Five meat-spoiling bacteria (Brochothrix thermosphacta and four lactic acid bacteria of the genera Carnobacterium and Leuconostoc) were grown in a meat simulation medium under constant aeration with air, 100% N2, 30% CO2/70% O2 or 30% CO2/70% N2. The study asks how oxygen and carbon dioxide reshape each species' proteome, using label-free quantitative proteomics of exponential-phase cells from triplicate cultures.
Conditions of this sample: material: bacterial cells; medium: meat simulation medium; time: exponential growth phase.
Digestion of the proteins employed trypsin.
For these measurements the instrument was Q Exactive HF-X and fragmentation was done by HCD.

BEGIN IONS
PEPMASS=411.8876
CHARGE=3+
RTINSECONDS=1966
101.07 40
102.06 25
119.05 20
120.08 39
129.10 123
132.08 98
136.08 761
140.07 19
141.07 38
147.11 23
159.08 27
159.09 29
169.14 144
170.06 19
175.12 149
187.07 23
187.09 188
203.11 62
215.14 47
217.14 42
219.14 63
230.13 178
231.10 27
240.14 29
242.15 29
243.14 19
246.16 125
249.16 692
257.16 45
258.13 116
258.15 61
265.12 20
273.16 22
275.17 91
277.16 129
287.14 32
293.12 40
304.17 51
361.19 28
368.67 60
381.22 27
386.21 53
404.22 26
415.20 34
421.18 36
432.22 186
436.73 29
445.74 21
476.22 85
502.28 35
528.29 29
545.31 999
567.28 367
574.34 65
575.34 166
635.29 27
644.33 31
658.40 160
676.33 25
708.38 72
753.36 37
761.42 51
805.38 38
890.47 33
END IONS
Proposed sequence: TEIESELKER
Estimated probability: 90%
Other contenders: none close
Elemental formula: C51H88N14O21 | Precursor error: +13.0 ppm | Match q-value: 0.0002 | Organism: Carnobacterium maltaromaticum | Precursor neutral mass: 1232.641 Da | Order taken from the database: T1-E2, S5-K8
Ion assignments: 102.06: imm E; 175.12: y1; 203.11: a2; 231.10: b2; 287.14: y2-NH3; 304.17: y2; 381.22: y6^2; 436.73: y7-H2O^2; 445.74: y7^2; 502.28: y8^2; 761.42: y6; 890.47: y7